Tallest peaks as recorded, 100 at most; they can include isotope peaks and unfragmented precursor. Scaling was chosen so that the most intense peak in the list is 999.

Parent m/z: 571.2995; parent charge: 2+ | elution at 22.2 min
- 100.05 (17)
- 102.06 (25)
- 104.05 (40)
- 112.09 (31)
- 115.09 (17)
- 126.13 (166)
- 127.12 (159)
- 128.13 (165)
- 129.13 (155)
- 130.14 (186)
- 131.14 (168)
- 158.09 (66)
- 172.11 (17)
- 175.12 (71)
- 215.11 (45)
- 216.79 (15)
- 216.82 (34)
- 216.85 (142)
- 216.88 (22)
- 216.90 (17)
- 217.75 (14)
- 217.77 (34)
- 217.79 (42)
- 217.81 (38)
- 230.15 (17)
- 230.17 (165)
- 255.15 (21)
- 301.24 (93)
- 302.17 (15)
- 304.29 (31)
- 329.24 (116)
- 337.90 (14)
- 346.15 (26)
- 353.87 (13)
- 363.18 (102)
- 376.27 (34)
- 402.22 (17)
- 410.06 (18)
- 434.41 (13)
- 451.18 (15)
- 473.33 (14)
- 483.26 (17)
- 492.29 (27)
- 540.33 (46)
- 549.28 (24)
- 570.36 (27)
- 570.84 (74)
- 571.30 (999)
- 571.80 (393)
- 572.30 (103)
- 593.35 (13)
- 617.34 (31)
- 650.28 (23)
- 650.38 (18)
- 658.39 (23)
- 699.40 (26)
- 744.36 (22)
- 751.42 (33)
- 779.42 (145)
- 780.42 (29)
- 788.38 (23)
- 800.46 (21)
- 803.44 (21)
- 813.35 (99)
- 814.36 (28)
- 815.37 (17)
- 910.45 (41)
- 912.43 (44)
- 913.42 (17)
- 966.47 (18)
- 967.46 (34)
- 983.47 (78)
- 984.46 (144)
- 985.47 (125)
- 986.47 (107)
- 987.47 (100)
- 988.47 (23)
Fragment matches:
m/z 102.06: imm. E
m/z 104.05: imm. M
m/z 112.09: imm. R-NH3
m/z 126.13: tag reporter
m/z 127.12: tag reporter
m/z 128.13: tag reporter
m/z 129.13: tag reporter
m/z 130.14: tag reporter
m/z 131.14: tag reporter
m/z 158.09: y1-NH3
m/z 175.12: y1
m/z 215.11: y2-NH3
m/z 230.17: tag ion
m/z 301.24: a1
m/z 329.24: b1
m/z 346.15: y3-NH3
m/z 363.18: y3
m/z 451.18: YTGE internal
m/z 492.29: b2
m/z 571.30: prec²⁺
m/z 571.80: prec²⁺ isotope
m/z 572.30: prec²⁺ 2nd isotope
m/z 593.35: b3
m/z 751.42: a5
m/z 779.42: b5
m/z 780.42: b5 isotope
m/z 813.35: y7
m/z 814.36: y7 isotope
m/z 815.37: y7 2nd isotope
m/z 910.45: b6
m/z 967.46: b7
Shortlist:
- (+229.16)-VYTGEMGR | confident
Source protein: NADPH--cytochrome P450 reductase (Por, P00388)
Protein positions: 258-265
Species: Rattus norvegicus
Precursor neutral mass: 1140.584 Da

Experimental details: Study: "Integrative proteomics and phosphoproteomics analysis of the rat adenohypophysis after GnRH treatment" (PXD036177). The sample was taken from Rattus norvegicus. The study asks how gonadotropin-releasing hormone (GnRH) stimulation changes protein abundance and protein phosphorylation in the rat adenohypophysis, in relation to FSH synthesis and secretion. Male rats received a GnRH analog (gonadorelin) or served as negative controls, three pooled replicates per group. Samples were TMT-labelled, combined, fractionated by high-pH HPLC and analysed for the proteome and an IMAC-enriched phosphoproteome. Experimental condition: material: adenohypophysis; multiplexed conditions: negative control and GnRH (gonadorelin) treated. Cleavage enzyme: trypsin. Acquired on Q Exactive HF with HCD.